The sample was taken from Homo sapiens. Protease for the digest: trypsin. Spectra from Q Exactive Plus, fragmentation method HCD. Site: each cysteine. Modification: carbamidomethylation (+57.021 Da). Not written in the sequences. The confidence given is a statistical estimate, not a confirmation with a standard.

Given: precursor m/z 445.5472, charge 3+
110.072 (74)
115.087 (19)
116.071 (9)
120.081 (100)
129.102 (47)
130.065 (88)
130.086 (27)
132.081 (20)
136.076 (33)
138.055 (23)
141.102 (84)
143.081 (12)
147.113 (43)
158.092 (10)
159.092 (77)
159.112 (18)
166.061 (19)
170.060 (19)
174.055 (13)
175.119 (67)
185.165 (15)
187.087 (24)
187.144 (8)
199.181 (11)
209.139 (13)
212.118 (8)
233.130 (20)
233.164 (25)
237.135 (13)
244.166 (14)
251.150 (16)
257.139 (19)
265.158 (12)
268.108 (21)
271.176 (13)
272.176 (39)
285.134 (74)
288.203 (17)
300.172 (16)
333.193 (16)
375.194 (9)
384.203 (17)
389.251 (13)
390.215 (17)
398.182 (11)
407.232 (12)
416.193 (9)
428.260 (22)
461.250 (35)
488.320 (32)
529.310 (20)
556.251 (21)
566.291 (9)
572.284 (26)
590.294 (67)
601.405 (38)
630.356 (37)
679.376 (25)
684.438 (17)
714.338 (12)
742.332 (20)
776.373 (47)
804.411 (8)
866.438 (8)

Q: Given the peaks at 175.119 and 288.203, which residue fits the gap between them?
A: A difference of 113.084 is observed; it matches leucine or isoleucine (L/I), residue mass 113.084.

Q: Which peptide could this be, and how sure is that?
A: FHVGDWM(ox)GTIR (99%)

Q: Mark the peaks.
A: y1+ 175.119 | y2+ 288.203 | y3+ 389.251 | b2+ 285.134 | b3+ 384.203 | b5+ 556.251 | b6+ 742.332 | y1-NH3+ 158.092 | y2-NH3+ 271.176 | y4-H2O+ 428.260 | y5-CH4SO+ 529.310 | a2+ 257.139 | a6+ 714.338 | H immonium 110.072 | F immonium 120.081 | W immonium 159.092

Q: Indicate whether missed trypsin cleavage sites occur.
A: Count: 0.